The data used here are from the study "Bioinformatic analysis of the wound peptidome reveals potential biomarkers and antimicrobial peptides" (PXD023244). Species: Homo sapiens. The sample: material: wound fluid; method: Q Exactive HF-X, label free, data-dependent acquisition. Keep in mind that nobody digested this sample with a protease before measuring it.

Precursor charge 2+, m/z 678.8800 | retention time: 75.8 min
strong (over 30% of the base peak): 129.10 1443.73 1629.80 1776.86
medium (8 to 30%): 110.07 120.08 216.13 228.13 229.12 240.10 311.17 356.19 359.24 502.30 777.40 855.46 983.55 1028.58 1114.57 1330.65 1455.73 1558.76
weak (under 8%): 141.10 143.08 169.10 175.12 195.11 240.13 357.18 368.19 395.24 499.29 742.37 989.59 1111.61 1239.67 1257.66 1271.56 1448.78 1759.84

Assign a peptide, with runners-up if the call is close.
[+42.0106]-ASKGLQDLKQQV
Match probability: 99%
Runners-up: n/a

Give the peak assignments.
  502.30 y4
  1028.58 y9
  499.29 b5
  742.37 b7
  855.46 b8
  983.55 b9
  1111.61 b10
  1239.67 b11
  228.13 y2-H2O
  229.12 y2-NH3
  356.19 y3-H2O
  357.18 y3-NH3
  311.17 b3-H2O
  368.19 b4-H2O

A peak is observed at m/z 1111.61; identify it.
m/z 1111.61 is assigned as b10, that is, the first 10 residues (ASKGLQDLKQ), charge 1+.